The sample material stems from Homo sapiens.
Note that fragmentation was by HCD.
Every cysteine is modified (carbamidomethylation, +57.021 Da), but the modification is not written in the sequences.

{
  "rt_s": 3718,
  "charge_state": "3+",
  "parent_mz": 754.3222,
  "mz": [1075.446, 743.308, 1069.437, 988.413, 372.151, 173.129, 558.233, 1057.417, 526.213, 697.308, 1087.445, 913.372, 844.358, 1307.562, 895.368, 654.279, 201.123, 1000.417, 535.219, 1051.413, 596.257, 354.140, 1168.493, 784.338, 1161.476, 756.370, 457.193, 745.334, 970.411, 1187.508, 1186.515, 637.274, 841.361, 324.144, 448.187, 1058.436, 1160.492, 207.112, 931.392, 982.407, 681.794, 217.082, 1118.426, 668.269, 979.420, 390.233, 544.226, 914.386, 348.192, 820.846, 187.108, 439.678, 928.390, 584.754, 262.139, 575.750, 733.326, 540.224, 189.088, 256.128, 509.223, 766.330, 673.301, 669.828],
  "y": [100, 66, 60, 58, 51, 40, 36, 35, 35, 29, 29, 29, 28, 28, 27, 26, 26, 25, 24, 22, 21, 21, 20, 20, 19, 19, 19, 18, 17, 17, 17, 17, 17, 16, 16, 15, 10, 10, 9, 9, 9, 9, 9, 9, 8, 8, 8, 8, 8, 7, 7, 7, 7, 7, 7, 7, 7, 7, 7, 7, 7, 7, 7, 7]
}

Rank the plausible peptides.
GSAGHWTSESSVSGSTGQWHSE [high, 99%]

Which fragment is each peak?
187.108,SV internal
189.088,TS internal
217.082,y2-18
324.144,HW internal
354.140,y3-18
372.151,y3
448.187,b9-18^2+
457.193,b9^2+
509.223,GQWH internal
535.219,b11-18^2+
540.224,y4-18
544.226,b11^2+
558.233,y4
584.754,b12-18^2+
596.257,b6
637.274,b13^2+
697.308,b7
743.308,y6
766.330,b8-18
784.338,b8
844.358,y7
895.368,b9-18
913.372,b9
931.392,y8
970.411,y9-18
982.407,b10-18
988.413,y9
1000.417,b10
1069.437,b11-18
1075.446,y10
1087.445,b11
1168.493,b12-18
1186.515,b12
1187.508,b12 isotope

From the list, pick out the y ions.
y3, y4, y6, y7, y8, y9 and y10.

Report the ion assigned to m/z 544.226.
m/z 544.226 represents b11^2+, namely the first 11 residues (GSAGHWTSESS), charge 2+.

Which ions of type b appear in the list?
b6, b7, b8, b9, b10, b11, b12 and b13.